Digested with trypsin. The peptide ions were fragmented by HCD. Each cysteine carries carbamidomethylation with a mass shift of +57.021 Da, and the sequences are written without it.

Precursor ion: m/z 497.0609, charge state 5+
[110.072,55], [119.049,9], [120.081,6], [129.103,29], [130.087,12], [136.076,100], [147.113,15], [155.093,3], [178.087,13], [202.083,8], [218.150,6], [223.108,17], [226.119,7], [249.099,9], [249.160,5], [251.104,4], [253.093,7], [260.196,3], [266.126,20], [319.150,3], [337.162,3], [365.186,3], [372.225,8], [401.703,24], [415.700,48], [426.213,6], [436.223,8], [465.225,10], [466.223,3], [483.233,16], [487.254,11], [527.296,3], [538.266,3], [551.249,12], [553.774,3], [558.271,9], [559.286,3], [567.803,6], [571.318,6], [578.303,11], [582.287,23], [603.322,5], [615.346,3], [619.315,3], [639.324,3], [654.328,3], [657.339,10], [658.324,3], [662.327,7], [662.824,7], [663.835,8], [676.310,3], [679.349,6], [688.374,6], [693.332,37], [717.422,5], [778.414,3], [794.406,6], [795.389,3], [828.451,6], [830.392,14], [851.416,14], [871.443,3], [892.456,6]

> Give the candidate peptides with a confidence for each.
HQAQIDHYLGLANKNVKDAM[Oxidation]AK 99%

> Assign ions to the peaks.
{"110.072": "imm(H)", "129.103": "y1-H2O", "130.087": "y1-NH3", "136.076": "imm(Y)", "147.113": "y1", "218.150": "y2", "249.099": "b2-NH3", "253.093": "internal-DH", "266.126": "b2", "319.150": "b3-H2O", "337.162": "b3", "365.186": "y3", "372.225": "y4-CH4SO", "415.700": "b7^2+", "436.223": "y4", "465.225": "b4", "487.254": "y5-CH4SO", "551.249": "y5", "553.774": "b9^2+", "559.286": "y10-NH3^2+", "567.803": "y10^2+", "571.318": "y11-CH4SO^2+", "578.303": "b5", "582.287": "b10^2+", "603.322": "y11^2+", "615.346": "y6-CH4SO", "676.310": "b6-NH3", "679.349": "y6", "688.374": "y13^2+", "693.332": "b6", "778.414": "y7", "830.392": "b7", "892.456": "y8"}